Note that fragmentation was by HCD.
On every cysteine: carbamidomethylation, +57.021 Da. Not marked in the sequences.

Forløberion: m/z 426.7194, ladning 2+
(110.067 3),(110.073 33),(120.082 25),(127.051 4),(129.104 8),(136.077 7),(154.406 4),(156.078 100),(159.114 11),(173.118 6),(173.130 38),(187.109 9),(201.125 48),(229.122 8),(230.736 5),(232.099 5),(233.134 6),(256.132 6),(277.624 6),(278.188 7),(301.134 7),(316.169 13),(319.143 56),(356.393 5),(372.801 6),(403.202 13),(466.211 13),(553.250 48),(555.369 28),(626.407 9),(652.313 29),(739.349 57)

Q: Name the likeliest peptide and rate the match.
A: ISVSFYH, almost certain, 99%

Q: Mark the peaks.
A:
- imm. H, 110.073
- imm. F, 120.082
- imm. Y, 136.077
- y(1), 156.078
- int SV-CO, 159.114
- a(2), 173.130
- int SV, 187.109
- b(2), 201.125
- y(2)-H2O, 301.134
- y(2), 319.143
- y(3), 466.211
- y(4), 553.250
- y(5), 652.313
- y(6), 739.349

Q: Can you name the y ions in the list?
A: y1, y2, y3, y4, y5 and y6.

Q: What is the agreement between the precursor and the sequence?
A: With a calculated m/z of 426.7162, the error comes to +7.6 ppm.

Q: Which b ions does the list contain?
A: b2.

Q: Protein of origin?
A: Eukaryotic translation initiation factor 3 subunit B (EIF3B, P55884), residues 587 to 593.